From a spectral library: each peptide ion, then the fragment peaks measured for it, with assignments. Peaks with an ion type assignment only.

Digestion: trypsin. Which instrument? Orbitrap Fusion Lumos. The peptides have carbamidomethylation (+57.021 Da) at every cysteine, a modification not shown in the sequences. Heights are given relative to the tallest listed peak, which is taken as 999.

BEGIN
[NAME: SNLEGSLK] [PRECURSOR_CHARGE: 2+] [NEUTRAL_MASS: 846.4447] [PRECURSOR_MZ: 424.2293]
Ion m/z | int | annotation
----- | ----- | -----
102.055 | 42 | imm(E)
129.102 | 283 | y1-H2O
130.086 | 210 | y1-NH3
147.113 | 419 | y1
173.128 | 38 | int SL-CO
174.087 | 121 | a2
183.113 | 55 | int SL-H2O
184.072 | 45 | b2-H2O
185.055 | 273 | b2-NH3
200.139 | 82 | int NL-CO
201.123 | 22 | int SL
202.082 | 870 | b2
215.138 | 51 | int LE-CO
228.134 | 34 | int NL
242.186 | 53 | y2-H2O
243.134 | 81 | int LE
256.092 | 93 | int EGS-H2O
260.197 | 296 | y2
274.103 | 109 | int EGS
298.140 | 62 | b3-NH3
300.154 | 35 | int LEG
315.165 | 46 | b3
347.228 | 135 | y3
386.240 | 184 | y4-H2O
387.188 | 91 | int LEGS
404.249 | 999 | y4
427.183 | 20 | b4-NH3
515.281 | 312 | y5-H2O
533.292 | 694 | y5
628.365 | 49 | y6-H2O
646.376 | 684 | y6
743.390 | 195 | y7-NH3
760.417 | 66 | y7
END
Certainty: almost certain, 99%

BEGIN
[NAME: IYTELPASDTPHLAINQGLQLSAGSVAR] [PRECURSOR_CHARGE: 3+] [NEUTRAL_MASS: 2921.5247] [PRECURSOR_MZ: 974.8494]
Ion m/z | int | annotation
----- | ----- | -----
136.075 | 447 | imm(Y)
169.097 | 97 | int PA
175.119 | 152 | y1
203.103 | 110 | int TE-CO
231.097 | 364 | int TE
235.118 | 292 | int PH
243.133 | 68 | int EL
247.108 | 143 | int YT-H2O
249.159 | 510 | a2
251.148 | 66 | int HL
265.117 | 129 | int YT
277.154 | 423 | b2
344.181 | 305 | int TEL
348.204 | 63 | int PHL
360.191 | 247 | b3-H2O
371.155 | 117 | int PASD
376.149 | 254 | int YTE-H2O
378.203 | 184 | b3
394.162 | 240 | int YTE
419.243 | 81 | int PHLA
472.204 | 149 | int PASDT
479.250 | 147 | a4
489.238 | 217 | b4-H2O
507.244 | 345 | b4
560.317 | 183 | y6
647.347 | 386 | y7
760.431 | 280 | y8
888.487 | 361 | y9
1001.573 | 120 | y10
1058.595 | 434 | y11
1143.609 | 235 | y23-NH3²⁺
1186.663 | 213 | y12
1300.693 | 827 | y13
1413.780 | 507 | y14
1484.817 | 999 | y15
1597.904 | 101 | y16
1734.970 | 172 | y17
1832.012 | 451 | y18
2416.310 | 174 | y24
END
Certainty: almost certain, 99%

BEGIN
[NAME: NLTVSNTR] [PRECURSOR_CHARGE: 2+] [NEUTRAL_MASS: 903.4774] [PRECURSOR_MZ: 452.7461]
Ion m/z | int | annotation
----- | ----- | -----
158.092 | 17 | y1-NH3
173.128 | 45 | int TV-CO
175.119 | 62 | y1
183.113 | 135 | int TV-H2O
187.107 | 11 | int VS
187.144 | 13 | int LT-CO
200.139 | 599 | a2
201.123 | 18 | int TV
202.082 | 11 | int SN
211.107 | 43 | b2-NH3
215.139 | 14 | int LT
216.098 | 11 | int NT
228.134 | 118 | b2
259.140 | 35 | y2-NH3
276.168 | 16 | y2
311.171 | 73 | b3-H2O
312.152 | 14 | b3-NH3
329.181 | 32 | b3
373.181 | 28 | y3-NH3
390.209 | 33 | y3
460.214 | 45 | y4-NH3
477.241 | 324 | y4
558.301 | 17 | y5-H2O
559.287 | 13 | y5-NH3
576.309 | 400 | y5
659.347 | 69 | y6-H2O
677.357 | 999 | y6
790.442 | 25 | y7
END
Certainty: almost certain, 99%

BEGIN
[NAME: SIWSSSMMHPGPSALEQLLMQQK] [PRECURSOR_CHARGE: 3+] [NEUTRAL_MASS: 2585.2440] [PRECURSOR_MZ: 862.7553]
Ion m/z | int | annotation
----- | ----- | -----
101.070 | 47 | imm(Q)
110.071 | 174 | imm(H)
129.102 | 56 | y1-H2O
147.113 | 42 | y1
159.091 | 999 | imm(W)
173.128 | 953 | a2
201.122 | 167 | b2
235.119 | 50 | int HP
242.149 | 36 | int QL
257.123 | 50 | int QQ
257.160 | 65 | y2-H2O
258.143 | 97 | y2-NH3
260.106 | 52 | int MQ
274.119 | 68 | int WS
275.171 | 80 | y2
385.217 | 132 | y3-H2O
386.202 | 202 | y3-NH3
403.230 | 101 | y3
448.183 | 29 | int WSSS
523.283 | 39 | int PGPSAL
534.271 | 264 | y4
647.355 | 202 | y5
760.438 | 76 | y6
770.408 | 124 | y14²⁺
888.501 | 64 | y7
1017.532 | 60 | y8
1539.821 | 531 | y14
END
Certainty: almost certain, 99%